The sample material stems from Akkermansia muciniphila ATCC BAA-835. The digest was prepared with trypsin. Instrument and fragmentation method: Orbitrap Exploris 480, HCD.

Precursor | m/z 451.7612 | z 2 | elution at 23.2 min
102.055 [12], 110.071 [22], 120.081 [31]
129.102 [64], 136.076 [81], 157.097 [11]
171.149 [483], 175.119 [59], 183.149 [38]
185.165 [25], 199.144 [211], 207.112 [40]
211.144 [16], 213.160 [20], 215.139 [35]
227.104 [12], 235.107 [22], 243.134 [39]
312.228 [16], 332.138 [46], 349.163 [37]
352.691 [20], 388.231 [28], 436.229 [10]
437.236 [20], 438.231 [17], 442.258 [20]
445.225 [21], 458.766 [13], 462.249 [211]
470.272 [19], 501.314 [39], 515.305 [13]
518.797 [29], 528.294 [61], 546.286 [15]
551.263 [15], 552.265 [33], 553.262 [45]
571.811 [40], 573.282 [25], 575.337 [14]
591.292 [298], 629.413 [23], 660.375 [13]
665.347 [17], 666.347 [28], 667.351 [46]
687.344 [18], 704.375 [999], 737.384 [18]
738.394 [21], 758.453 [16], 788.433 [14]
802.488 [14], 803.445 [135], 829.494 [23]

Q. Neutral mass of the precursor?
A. The neutral mass is 901.508 Da, from (m/z − 1.00728) × 2.

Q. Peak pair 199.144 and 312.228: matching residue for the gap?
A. The spacing of 113.084 matches leucine or isoleucine (L/I), whose residue mass is 113.084.

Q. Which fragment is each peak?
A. y1 175.119 | y2 349.163 | y3 462.249 | y4 591.292 | y5 704.375 | y5^2 352.691 | y6 803.445 | b2 199.144 | b3 312.228 | y2-17 332.138 | y3-17 445.225 | y4-18 573.282 | y5-17 687.344 | a2 171.149 | internal VL-28 185.165 | internal VL 213.160 | internal LE-28 215.139 | internal LE 243.134 | E immonium 102.055

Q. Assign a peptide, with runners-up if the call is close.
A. VVLEIC[+71.0371]R - probable